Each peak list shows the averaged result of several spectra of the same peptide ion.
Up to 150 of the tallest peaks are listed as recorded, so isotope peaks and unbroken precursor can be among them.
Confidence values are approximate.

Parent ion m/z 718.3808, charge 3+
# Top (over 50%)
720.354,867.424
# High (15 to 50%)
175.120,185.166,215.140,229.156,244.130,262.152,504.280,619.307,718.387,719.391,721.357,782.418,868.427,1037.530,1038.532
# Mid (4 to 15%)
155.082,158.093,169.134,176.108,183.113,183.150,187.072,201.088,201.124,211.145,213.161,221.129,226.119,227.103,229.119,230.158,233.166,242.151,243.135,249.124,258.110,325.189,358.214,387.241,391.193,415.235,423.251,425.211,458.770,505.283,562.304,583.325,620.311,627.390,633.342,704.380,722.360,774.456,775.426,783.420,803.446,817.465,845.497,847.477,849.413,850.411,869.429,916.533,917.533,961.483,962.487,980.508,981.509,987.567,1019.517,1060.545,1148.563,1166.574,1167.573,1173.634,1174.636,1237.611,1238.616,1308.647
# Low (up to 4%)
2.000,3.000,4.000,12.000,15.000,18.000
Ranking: {"VIGPLFFAAAEGLFTDLESR": "99%"}
Modified residues: none
Molecular formula: C101H153N23O29
Monoisotopic mass: 2152.1205 Da
Protein's organism: Escherichia coli
Stretches of unproven order: V1-I2, G3-F6
Fragment annotation:
- 175.12: y1
- 262.15: y2
- 391.19: y3
- 504.28: y4
- 619.31: y5
- 720.35: y6
- 867.42: y7
- 980.51: y8
- 1037.53: y9
- 1166.57: y10
- 1237.61: y11
- 1308.65: y12
- 213.16: b2
- 627.39: b6
- 774.46: b7
- 845.50: b8
- 916.53: b9
- 987.57: b10
- 1173.63: b12
- 158.09: y1-NH3
- 244.13: y4-NH3++
- 849.41: y7-H2O
- 425.21: y7-H2O++
- 1019.52: y9-H2O
- 1148.56: y10-H2O
- 185.17: a2
- 718.39: prec+++
- 155.08: int. GP
- 183.15: int. PL-CO
- 187.07: int. EG
- 201.09: int. AE
- 201.12: int. DL-CO
- 211.15: int. PL
- 215.14: int. LE-CO
- 221.13: int. FT-CO
- 229.12: int. DL
- 243.14: int. LE
- 249.12: int. FT
- 258.11: int. AEG
- 358.21: int. PLF
- 415.24: int. GPLF
- 505.28: int. PLFF
- 620.31: y5 isotope
- 721.36: y6 isotope
- 722.36: y6 2nd isotope
- 850.41: y7-H2O isotope
- 868.43: y7 isotope
- 869.43: y7 2nd isotope
- 917.53: b9 isotope
- 981.51: y8 isotope
- 1038.53: y9 isotope
- 1167.57: y10 isotope
- 1174.64: b12 isotope
- 1238.62: y11 isotope

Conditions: The origin of the sample is Escherichia coli. Fragmentation | HCD.